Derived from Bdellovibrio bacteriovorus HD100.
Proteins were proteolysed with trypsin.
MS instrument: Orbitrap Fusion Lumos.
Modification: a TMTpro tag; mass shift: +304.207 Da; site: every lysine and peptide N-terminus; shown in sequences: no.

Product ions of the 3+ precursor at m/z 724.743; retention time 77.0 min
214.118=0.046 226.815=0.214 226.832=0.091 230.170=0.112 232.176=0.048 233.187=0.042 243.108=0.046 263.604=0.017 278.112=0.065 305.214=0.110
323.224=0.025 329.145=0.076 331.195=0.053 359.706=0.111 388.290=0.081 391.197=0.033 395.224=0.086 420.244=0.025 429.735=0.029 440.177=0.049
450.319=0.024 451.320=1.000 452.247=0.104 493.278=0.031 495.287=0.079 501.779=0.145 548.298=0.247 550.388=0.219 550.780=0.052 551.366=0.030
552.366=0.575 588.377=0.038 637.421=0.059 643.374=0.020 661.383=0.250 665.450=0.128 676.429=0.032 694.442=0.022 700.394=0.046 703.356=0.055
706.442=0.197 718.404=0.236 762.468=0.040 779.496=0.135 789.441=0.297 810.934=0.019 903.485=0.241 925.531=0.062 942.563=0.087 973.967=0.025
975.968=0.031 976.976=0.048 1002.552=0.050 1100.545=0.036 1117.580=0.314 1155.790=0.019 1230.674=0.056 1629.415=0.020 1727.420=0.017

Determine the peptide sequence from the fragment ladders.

At charge 3+, a precursor m/z of 724.743 gives a neutral mass of 2171.207 Da.

y series, C-terminal end first, starting from the mass of water plus a proton (19.018):
y1 451.320: +432.302 = K(+304.21)
y2 552.366: +101.046 = T
y3 665.450: +113.084 = L/I
y4 779.496: +114.046 = N
y5 942.563: +163.067 = Y
Intact peptide (MH+) less the final y ion: 1229.65 = a stretch that the mass alone does not identify

Here is the b series, read from the N-terminus and starting from a proton (1.007):
b? 548.298: +547.291 = tentatively D + Q, or E + N, or G + W, after taking off the terminal +304.21, order unknown
b? 661.383: +113.085 = L/I
b? 718.404: +57.021 = G
b? 789.441: +71.037 = A
b? 903.485: +114.044 = N
b? 1002.552: +99.067 = V
b? 1117.580: +115.028 = D
b? 1230.674: +113.094 = L/I

So far the sequence reads {547.291}LGANVDLYNLTK, with masses in place of the unread parts. Any L could be I.

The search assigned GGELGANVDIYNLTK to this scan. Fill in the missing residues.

[TMTpro]-GGE weighs 547.293, for the gap of 547.291.
Total: 2171.208 Da calculated, 2171.207 Da from the precursor.

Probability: 99%
Matched peaks:
* 214.118 = int. NV
* 243.108 = int. GAN
* 278.112 = int. YN
* 305.214 = tag ion
* 329.145 = int. NVD
* 391.197 = int. IYN
* 451.320 = y1
* 548.298 = b3
* 552.366 = y2
* 643.374 = b4-H2O
* 661.383 = b4
* 665.450 = y3
* 700.394 = b5-H2O
* 718.404 = b5
* 762.468 = y4-NH3
* 779.496 = y4
* 789.441 = b6
* 903.485 = b7
* 925.531 = y5-NH3
* 942.563 = y5
* 1002.552 = b8
* 1100.545 = b9-NH3
* 1117.580 = b9
* 1230.674 = b10